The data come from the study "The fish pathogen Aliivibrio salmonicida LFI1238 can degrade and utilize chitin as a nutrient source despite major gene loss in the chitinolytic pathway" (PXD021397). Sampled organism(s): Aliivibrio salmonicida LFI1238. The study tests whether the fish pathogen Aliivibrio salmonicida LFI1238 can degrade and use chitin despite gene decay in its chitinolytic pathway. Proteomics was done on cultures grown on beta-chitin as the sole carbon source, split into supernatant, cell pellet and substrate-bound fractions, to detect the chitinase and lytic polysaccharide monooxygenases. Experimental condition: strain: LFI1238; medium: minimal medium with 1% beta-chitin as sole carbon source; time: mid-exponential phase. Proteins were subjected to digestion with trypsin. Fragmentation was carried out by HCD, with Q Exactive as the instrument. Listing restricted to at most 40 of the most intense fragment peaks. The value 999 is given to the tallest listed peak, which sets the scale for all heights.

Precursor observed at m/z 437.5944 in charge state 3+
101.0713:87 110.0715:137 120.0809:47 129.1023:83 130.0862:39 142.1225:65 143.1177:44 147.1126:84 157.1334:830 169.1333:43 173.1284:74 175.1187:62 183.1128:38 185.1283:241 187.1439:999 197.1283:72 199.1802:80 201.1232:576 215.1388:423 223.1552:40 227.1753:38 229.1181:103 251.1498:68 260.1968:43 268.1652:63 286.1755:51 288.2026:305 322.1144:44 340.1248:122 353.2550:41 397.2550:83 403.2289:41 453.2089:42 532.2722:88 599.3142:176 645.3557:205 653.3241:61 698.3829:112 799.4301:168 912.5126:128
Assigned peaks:
110.0715	imm H
129.1023	y1-18
130.0862	y1-17
147.1126	y1
157.1334	a2
185.1283	b2
260.1968	y2
268.1652	b3-18
286.1755	b3
322.1144	int SDH-18
340.1248	int SDH
397.2550	y3
453.2089	int SDHI
599.3142	y5
698.3829	y6
799.4301	y7
912.5126	y8
Peptide call: ALTILTVSDHIK
Posterior probability: 99%
Formula: C59H103N15O18 | Calculated mass: 1309.7606 Da | Mass error: +0.6 ppm | Backbone bonds with an ion: 9 of 11 | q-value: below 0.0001 | Measured neutral mass: 1309.761 Da | Order not fixed by the main ion series: A1-L2, S8-D9